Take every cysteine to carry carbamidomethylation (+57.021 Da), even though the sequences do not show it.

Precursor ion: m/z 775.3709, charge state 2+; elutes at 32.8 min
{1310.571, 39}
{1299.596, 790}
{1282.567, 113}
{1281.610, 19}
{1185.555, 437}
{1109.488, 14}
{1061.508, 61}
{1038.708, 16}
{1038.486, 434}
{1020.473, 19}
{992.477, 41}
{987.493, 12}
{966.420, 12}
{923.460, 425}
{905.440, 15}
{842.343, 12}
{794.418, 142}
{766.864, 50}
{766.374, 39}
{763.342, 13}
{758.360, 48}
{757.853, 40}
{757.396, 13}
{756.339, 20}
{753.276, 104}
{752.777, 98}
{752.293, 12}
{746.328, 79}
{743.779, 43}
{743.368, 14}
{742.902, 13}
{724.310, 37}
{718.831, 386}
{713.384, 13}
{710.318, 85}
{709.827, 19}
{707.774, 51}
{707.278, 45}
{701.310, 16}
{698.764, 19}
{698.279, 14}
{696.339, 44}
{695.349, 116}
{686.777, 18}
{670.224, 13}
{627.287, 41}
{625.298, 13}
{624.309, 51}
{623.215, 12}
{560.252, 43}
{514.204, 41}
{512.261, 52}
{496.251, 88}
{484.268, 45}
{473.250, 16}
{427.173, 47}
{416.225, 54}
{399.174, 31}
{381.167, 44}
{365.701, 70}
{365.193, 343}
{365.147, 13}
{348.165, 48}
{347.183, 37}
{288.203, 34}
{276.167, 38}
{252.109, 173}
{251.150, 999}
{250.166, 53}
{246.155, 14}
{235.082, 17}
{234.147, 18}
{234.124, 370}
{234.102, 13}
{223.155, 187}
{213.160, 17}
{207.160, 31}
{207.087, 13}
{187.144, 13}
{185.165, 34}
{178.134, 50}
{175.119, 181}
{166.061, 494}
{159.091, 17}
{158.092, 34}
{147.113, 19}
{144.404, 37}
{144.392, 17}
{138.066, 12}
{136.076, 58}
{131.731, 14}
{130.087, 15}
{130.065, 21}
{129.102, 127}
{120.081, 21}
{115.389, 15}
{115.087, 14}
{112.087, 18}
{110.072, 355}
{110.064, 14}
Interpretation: IHNFN[Deamidated]EVAQGYTR
Certainty: 0.99
Chemical formula: C68H100N20O22
Theoretical neutral mass: 1548.7321 Da
Share of listed intensity explained: 68%
Backbone bonds with an ion: 11 of 12
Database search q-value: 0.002
Neutral mass: 1548.727 Da
Order taken from the database: G10-Y11
Fragment annotation:
175.119,y1
276.167,y2
496.251,y4
624.309,y5
695.349,y6
794.418,y7
923.460,y8
1038.486,y9
1185.555,y10
1299.596,y11
718.831,y12^2+
251.150,b2
365.193,b3
512.261,b4
627.287,b5
158.092,y1-NH3
905.440,y8-H2O
1020.473,y9-H2O
1282.567,y11-NH3
709.827,y12-H2O^2+
710.318,y12-NH3^2+
347.183,b3-H2O
348.165,b3-NH3
223.155,a2
484.268,a4
766.374,prec-H2O^2+
766.864,prec-NH3^2+
252.109,internal HN
514.204,internal HNFN[Deamidated]
110.072,immonium H
112.087,immonium R-NH3
120.081,immonium F
136.076,immonium Y

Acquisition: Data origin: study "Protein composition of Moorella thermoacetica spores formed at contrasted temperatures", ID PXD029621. This one is from Moorella thermoacetica ATCC 39073. The study asks how sporulation temperature affects the structure and protein composition of Moorella thermoacetica spores. Spores were produced at the optimal (55 °C) or low-limit (45 °C) temperature, and total spore protein extracts were compared by label-free shotgun proteomics on three biological replicates per temperature. Sample details: strain: ATCC 39073; material: spores; treatment: sporulation at 55 °C; medium: meat liver agar; extract: total spore protein extract. The sample was digested using trypsin. The fragmentation method was HCD, and the measurements were made on Exactive Plus.